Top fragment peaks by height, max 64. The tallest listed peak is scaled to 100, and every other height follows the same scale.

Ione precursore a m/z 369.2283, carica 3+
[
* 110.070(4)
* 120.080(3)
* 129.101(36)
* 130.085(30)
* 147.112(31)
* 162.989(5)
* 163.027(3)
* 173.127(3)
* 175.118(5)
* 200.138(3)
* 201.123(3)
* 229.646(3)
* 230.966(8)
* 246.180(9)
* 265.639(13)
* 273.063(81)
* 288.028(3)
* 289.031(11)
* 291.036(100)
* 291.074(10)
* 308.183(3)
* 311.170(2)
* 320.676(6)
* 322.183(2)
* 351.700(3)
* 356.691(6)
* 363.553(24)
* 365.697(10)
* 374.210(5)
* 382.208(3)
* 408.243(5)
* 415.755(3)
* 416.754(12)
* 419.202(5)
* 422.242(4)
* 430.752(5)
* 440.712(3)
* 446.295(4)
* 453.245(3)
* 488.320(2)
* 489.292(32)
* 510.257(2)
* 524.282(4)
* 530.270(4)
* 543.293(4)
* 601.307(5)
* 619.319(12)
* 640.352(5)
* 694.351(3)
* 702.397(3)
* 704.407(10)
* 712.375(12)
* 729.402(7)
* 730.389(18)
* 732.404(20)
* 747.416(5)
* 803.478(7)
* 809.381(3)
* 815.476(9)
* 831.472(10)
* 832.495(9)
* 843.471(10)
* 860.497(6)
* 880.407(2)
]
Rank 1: KFRDLSIVK
Estimated confidence: 99%
Chemical formula: C51H88N14O13
Precursor error: -2.2 ppm
Matched intensity: 41%
Backbone bonds with an ion: 6 of 8
Measured neutral mass: 1104.663 Da
What each peak is: 129.101 (y1-H2O), 489.292 (y8++), 147.112 (y1), 130.085 (y1-NH3), 363.553 (parent-NH3+++), 730.389 (b6-NH3), 265.639 (b4-NH3++), 365.697 (b6-NH3++), 843.471 (b7-NH3), 832.495 (a7), 246.180 (y2), 729.402 (b6-H2O), 860.497 (b7), 374.210 (b6++), 747.416 (b6), 430.752 (b7++), 419.202 (internal-FRD), 422.242 (b7-NH3++), 446.295 (y4), 530.270 (b4-NH3), 120.080 (Imm-F), 415.755 (y7++), 322.183 (b5-NH3++)

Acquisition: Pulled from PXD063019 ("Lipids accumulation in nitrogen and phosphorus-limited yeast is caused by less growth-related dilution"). Organisms in this study: Yarrowia lipolytica and Rhodotorula toruloides. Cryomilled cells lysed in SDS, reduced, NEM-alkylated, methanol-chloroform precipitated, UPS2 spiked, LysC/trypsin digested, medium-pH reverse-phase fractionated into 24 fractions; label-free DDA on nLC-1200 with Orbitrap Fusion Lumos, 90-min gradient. Sample details: strain: IFO0880; material: cells; method: label-free data-dependent acquisition, Orbitrap Fusion Lumos. Enzyme used for proteolysis: trypsin. Precursor fragmentation: HCD.